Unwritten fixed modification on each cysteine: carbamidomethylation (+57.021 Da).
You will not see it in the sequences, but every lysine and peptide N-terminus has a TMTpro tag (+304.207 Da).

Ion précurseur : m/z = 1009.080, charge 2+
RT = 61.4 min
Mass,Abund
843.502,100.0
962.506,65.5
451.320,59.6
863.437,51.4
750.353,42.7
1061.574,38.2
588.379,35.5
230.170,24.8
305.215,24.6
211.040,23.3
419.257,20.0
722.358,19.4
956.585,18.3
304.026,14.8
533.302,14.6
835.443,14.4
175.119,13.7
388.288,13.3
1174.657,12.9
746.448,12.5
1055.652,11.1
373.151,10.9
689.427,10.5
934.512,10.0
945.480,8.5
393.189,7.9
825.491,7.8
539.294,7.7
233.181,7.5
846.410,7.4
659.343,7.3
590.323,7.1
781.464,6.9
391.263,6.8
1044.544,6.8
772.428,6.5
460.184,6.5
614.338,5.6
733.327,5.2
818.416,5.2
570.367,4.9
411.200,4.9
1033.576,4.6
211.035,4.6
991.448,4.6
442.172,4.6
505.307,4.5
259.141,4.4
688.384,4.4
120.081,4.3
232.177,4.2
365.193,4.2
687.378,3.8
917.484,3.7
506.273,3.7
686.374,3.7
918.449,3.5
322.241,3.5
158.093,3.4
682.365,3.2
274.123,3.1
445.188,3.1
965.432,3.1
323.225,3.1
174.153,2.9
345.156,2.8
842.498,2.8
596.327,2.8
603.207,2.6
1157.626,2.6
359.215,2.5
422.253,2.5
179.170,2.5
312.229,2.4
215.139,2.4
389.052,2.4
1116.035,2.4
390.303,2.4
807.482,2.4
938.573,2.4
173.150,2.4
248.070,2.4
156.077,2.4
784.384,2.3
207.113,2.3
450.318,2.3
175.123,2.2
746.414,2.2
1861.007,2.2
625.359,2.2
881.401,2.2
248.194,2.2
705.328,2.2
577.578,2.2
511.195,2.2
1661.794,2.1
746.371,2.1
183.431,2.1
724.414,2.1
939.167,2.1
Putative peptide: NNGCLVVLPGTHK
Posterior probability: 0.99
Monoisotopic mass: 2016.1436 Da
Share of listed intensity explained: 68%
Source protein: Phytanoyl-CoA dioxygenase, peroxisomal (Phyh, P57093)
Residues: 202-214
Taxon: Rattus norvegicus
Neutral mass: 2016.145 Da
Residues the ladder does not order: none
Annotation: int. CL (274.123), cleaved tag (305.215), int. LVV (312.229), a1 (391.263), int. PGTH (393.189), b1 (419.257), int. NGCL (445.188), y1 (451.320), a2 (505.307), b2 (533.302), y2-H2O (570.367), y2 (588.379), b3 (590.323), y3 (689.427), a4 (722.358), b4-NH3 (733.327), y4 (746.448), b4 (750.353), y5-H2O (825.491), a5 (835.443), y5 (843.502), b5-NH3 (846.410), b5 (863.437), a6 (934.512), y6-H2O (938.573), b6-NH3 (945.480), y6 (956.585), b6 (962.506), a7 (1033.576), b7-NH3 (1044.544), y7 (1055.652), b7 (1061.574), b8-NH3 (1157.626), b8 (1174.657)

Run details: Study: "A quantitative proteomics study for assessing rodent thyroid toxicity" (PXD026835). Organism of origin: Rattus norvegicus. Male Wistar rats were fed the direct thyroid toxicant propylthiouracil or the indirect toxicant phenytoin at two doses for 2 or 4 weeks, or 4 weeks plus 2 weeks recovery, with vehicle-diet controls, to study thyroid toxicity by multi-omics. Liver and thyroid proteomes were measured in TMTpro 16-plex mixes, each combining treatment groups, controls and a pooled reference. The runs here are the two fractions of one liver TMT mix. Sample details: strain: Wistar (RjHan:WI), male; material: liver; fraction: 1. Digestion of the proteins employed trypsin. Which instrument and fragmentation? Q Exactive HF and HCD.